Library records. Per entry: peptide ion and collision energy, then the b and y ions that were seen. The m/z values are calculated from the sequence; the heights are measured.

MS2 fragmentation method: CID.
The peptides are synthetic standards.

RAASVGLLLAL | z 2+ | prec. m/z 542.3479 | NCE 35
[203.139, 40] y2
[316.223, 30] y3
[384.740, 70] b8^2+
[429.307, 40] y4
[441.282, 400] b9^2+
[476.801, 999] b10^2+
[485.283, 30] b5
[655.389, 60] b7
[768.473, 100] b8
[881.557, 140] b9
[952.594, 30] b10

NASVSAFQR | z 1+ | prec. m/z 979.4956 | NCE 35
[303.178, 214] y2
[372.188, 143] b4
[450.246, 214] y3
[521.283, 500] y4
[530.257, 143] b6
[608.315, 357] y5
[677.325, 999] b7
[707.383, 428] y6
[794.416, 500] y7
[805.384, 143] b8
[865.453, 785] y8

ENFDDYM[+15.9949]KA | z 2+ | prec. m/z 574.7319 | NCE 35
[218.150, 571] y2
[244.093, 161] b2
[365.185, 553] y3
[391.161, 89] b3
[453.189, 571] y7^2+
[506.188, 71] b4
[510.211, 89] y8^2+
[528.249, 767] y4
[530.208, 178] b8^2+
[621.215, 89] b5
[643.276, 749] y5
[758.303, 999] y6
[784.278, 36] b6
[905.371, 482] y7
[931.314, 178] b7

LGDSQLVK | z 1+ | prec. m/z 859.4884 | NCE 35
[286.140, 40] b3
[359.265, 100] y3
[373.172, 60] b4
[487.324, 30] y4
[501.230, 160] b5
[574.356, 999] y5
[614.314, 310] b6
[689.383, 110] y6
[713.383, 500] b7
[746.404, 40] y7

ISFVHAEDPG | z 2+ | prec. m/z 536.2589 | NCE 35
[173.092, 320] y2
[201.123, 50] b2
[288.119, 140] y3
[348.192, 10] b3
[417.162, 10] y4
[436.201, 60] y8^2+
[447.260, 20] b4
[450.217, 30] b8^2+
[479.717, 20] y9^2+
[488.199, 40] y5
[498.743, 100] b9^2+
[584.319, 60] b5
[625.258, 80] y6
[655.356, 40] b6
[724.326, 60] y7
[784.399, 270] b7
[871.394, 230] y8
[899.426, 999] b8
[958.427, 90] y9

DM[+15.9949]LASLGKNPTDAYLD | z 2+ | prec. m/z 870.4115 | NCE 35
[263.070, 10] b2
[376.154, 30] b3
[410.192, 60] y3
[447.191, 40] b4
[481.229, 30] y4
[534.223, 20] b5
[572.787, 20] b11^2+
[596.256, 10] y5
[630.300, 60] b12^2+
[647.307, 90] b6
[665.819, 230] b13^2+
[682.838, 30] y13^2+
[697.304, 20] y6
[704.328, 50] b7
[739.380, 70] y14^2+
[747.351, 999] b14^2+
[794.357, 420] y7
[803.893, 969] b15^2+
[812.898, 80] y15^2+
[832.423, 140] b8
[908.400, 110] y8
[946.466, 230] b9
[1036.495, 70] y9
[1043.519, 20] b10
[1093.516, 230] y10
[1144.567, 80] b11
[1206.600, 50] y11
[1259.594, 120] b12
[1293.632, 100] y12
[1330.631, 240] b13
[1364.669, 30] y13
[1477.753, 20] y14
[1493.694, 100] b14